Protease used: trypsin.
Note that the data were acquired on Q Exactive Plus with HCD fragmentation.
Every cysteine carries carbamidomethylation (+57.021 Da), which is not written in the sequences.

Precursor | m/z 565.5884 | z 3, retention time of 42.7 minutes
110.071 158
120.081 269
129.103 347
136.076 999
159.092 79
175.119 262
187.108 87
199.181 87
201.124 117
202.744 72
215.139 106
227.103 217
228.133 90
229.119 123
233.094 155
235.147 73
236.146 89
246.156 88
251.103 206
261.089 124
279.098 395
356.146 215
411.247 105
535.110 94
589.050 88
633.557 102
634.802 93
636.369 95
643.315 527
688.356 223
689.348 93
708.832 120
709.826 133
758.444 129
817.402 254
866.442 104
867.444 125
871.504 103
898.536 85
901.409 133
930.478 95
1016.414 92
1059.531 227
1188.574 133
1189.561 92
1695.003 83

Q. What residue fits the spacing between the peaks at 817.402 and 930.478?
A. The observed gap, 113.076, agrees with the residue mass of leucine or isoleucine (L/I), 113.084.

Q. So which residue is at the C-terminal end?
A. Arginine, i.e. R.

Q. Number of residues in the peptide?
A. Length: 13 residues.

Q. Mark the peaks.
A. [(175.119, "y1"), (411.247, "y3"), (688.356, "y5"), (817.402, "y6"), (930.478, "y7"), (1059.531, "y8"), (1188.574, "y9"), (643.315, "y10++"), (708.832, "y11++"), (279.098, "b2"), (634.802, "y10-NH3++"), (261.089, "b2-H2O"), (251.103, "a2"), (227.103, "internal PE"), (356.146, "internal PEE"), (110.071, "Imm-H"), (136.076, "Imm-Y")]

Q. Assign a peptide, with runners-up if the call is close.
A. YDMPEEIENYVHR
Chance of being right: 0.99

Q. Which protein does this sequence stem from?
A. Probable ATP-dependent RNA helicase DDX41 (DDX41, Q9UJV9), residues 507 to 519.